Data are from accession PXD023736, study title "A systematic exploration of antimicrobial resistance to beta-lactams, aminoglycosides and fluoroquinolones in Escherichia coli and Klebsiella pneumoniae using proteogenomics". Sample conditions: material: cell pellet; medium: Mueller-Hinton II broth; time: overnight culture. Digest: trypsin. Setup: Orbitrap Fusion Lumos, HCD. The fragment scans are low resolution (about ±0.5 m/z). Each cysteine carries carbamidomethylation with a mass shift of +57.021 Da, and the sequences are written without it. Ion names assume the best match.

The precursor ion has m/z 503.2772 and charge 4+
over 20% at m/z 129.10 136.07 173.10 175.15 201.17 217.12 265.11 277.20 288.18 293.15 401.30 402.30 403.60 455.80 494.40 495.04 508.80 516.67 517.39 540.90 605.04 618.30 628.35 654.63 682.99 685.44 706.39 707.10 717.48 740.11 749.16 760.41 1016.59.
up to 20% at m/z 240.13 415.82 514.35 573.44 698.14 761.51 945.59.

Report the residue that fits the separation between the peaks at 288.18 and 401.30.
Subtraction gives 113.12, which matches the residue mass of leucine or isoleucine (L/I) (113.08).

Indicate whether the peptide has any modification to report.
No, none.

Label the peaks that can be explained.
mz,ion
175.15,y(1)
288.18,y(2)
401.30,y(3)
201.17,y(3)++
514.35,y(4)
628.35,y(5)
685.44,y(6)
706.39,y(12)++
749.16,b(13)++
240.13,b(2)-H2O
540.90,b(9)-H2O++
605.04,b(10)-H2O++
682.99,b(12)-H2O++
740.11,b(13)-H2O++
402.30,y(3) M+1

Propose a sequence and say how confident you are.
EKGFHVERDQVGNILIR (confidence 0.99)

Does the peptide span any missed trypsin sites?
The chain stayed uncut after K2 and R8, which makes 2.